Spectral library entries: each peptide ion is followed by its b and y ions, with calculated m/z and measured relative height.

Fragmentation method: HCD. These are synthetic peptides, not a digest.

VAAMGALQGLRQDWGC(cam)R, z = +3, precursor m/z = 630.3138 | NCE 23
• 171.113 → 0.286 (b2)
• 242.150 → 0.216 (b3)
• 373.190 → 0.046 (b4)
• 430.212 → 0.017 (b5)
• 489.222 → 0.023 (y7 2+)
• 501.249 → 0.021 (b6)
• 534.803 → 0.005 (b11 2+)
• 545.764 → 0.016 (y8 2+)
• 574.275 → 0.133 (y9 2+)
• 578.250 → 0.048 (y4)
• 614.333 → 0.018 (b7)
• 638.304 → 0.102 (y10 2+)
• 656.346 → 0.013 (b13 2+)
• 694.846 → 0.128 (y11 2+)
• 730.365 → 0.116 (y12 2+)
• 742.392 → 0.017 (b8)
• 758.875 → 0.898 (y13 2+)
• 821.336 → 0.017 (y6)
• 824.396 → 0.449 (y14 2+)
• 859.914 → 1.000 (y15 2+)
• 895.433 → 0.302 (y16 2+)

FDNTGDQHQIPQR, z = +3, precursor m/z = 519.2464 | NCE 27
• 175.119 → 0.024 (y1)
• 263.103 → 0.334 (b2)
• 377.146 → 0.030 (b3)
• 389.720 → 0.023 (y6 2+)
• 400.230 → 0.444 (y3)
• 453.749 → 0.033 (y7 2+)
• 513.314 → 0.090 (y4)
• 539.773 → 0.386 (y9 2+)
• 590.297 → 0.384 (y10 2+)
• 641.373 → 0.111 (y5)
• 647.318 → 1.000 (y11 2+)
• 704.832 → 0.805 (y12 2+)
• 778.432 → 0.020 (y6)
• 906.490 → 0.022 (y7)

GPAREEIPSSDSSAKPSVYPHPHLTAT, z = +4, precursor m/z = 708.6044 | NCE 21
• 120.066 → 0.459 (y1)
• 191.103 → 0.333 (y2)
• 292.150 → 0.102 (y3)
• 377.198 → 0.118 (b7 2+)
• 405.234 → 0.049 (y4)
• 425.725 → 0.163 (b8 2+)
• 437.233 → 0.292 (y8 2+)
• 469.241 → 0.042 (b9 2+)
• 512.757 → 0.040 (b10 2+)
• 564.962 → 0.140 (y16 3+)
• 570.270 → 0.113 (b11 2+)
• 603.304 → 0.077 (y17 3+)
• 613.786 → 0.053 (b12 2+)
• 639.346 → 0.167 (y6)
• 640.305 → 0.093 (b6)
• 653.653 → 0.096 (b19 3+)
• 660.341 → 0.180 (y12 2+)
• 661.325 → 0.477 (y19 3+)
• 693.676 → 1.000 (y20 3+)
• 731.691 → 0.262 (b21 3+)
• 753.389 → 0.812 (b7)
• 756.868 → 0.060 (b15 2+)
• 759.907 → 0.049 (y14 2+)
• 776.405 → 0.053 (y7)
• 803.423 → 0.083 (y15 2+)
• 846.939 → 0.103 (y16 2+)
• 847.422 → 0.500 (b24 3+)
• 873.458 → 0.226 (y8)
• 881.105 → 0.591 (b25 3+)
• 893.112 → 0.041 (y25 3+)
• 898.445 → 0.328 (b18 2+)
• 904.452 → 0.131 (y17 2+)
• 904.784 → 0.788 (b26 3+)
• 947.968 → 0.099 (y18 2+)
• 979.976 → 0.193 (b19 2+)
• 991.484 → 0.117 (y19 2+)
• 1040.011 → 0.196 (y20 2+)
• 1139.533 → 0.061 (b11)